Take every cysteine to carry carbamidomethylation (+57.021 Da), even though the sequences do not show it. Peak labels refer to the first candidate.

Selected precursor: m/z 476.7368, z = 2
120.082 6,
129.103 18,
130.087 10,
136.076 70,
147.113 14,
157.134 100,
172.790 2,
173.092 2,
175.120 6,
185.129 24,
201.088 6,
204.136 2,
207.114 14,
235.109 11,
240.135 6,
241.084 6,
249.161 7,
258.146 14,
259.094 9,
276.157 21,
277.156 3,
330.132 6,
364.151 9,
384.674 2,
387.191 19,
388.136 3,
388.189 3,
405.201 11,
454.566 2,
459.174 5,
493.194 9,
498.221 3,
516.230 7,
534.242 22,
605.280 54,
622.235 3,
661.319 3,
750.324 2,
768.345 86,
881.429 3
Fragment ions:
| m/z | ion |
|---|---|
| 147.113 | y1 +K |
| 276.157 | y2 +E |
| 405.201 | y3 +E |
| 534.242 | y4 +E |
| 605.280 | y5 +A |
| 768.345 | y6 +Y |
| 384.674 | y6(2+) |
| 881.429 | y7 +L |
| 185.129 | b2 +AL |
| 129.103 | y1-18 |
| 130.087 | y1-17 |
| 258.146 | y2-18 |
| 387.191 | y3-18 |
| 516.230 | y4-18 |
| 157.134 | a2 |
| 173.092 | internal AE-28 |
| 201.088 | internal AE |
| 207.114 | internal YA-28 |
| 235.109 | internal YA |
| 241.084 | internal EE-18 |
| 249.161 | internal LY-28 |
| 259.094 | internal EE |
| 277.156 | internal LY |
| 330.132 | internal AEE |
| 364.151 | internal YAE |
| 388.136 | internal EEE |
| 459.174 | internal AEEE |
| 493.194 | internal YAEE |
| 136.076 | imm(Y) |
Proposed sequence: ALYAEEEK (99%)
PTMs: none | Chemical formula: C42H65N9O16 | Share of listed intensity explained: 94% | Bonds covered: 7 of 7 | Measured neutral mass: 951.459 Da

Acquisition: Source organism: Arabidopsis thaliana. Sample details: strain: Col-0; genotype: wild type; material: seedlings (cotyledons); treatment: none (no lincomycin); time: 6 days after sowing; extract: soluble protein fraction. Digestion enzyme: trypsin. Instrument: Q Exactive.